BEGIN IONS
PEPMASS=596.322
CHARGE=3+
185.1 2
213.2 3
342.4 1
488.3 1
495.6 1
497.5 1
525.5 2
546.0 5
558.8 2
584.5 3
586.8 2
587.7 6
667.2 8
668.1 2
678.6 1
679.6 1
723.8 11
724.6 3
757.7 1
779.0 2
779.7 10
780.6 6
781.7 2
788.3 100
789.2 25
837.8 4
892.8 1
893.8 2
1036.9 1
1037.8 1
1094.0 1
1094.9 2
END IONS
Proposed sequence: LVELELPHVYYNAAR
Certainty: 0.99
Molecular formula: C83H127N21O23
Share of listed intensity explained: 68%
Bonds covered: 6 of 14
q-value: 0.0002
Neutral mass: 1785.944 Da
Order not shown by the fragments: P7-R15
Fragment annotation:
* 788.3 = y13++
* 723.8 = y12++
* 779.7 = y13-NH3++
* 667.2 = y11++
* 546.0 = y9++
* 837.8 = y14++
* 584.5 = b5
* 213.2 = b2
* 779.0 = y13-H2O++

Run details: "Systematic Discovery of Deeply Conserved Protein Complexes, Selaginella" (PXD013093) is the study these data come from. The analysed material came from Selaginella moellendorffii. Conditions of this sample: run type: fraction series; material: green tissue; extract: native protein extract, size exclusion chromatography; fraction: SEC fraction 20. Proteins were digested with trypsin. Data acquired on Orbitrap Fusion Lumos. MS2 resolution: low (0.5 m/z tolerance).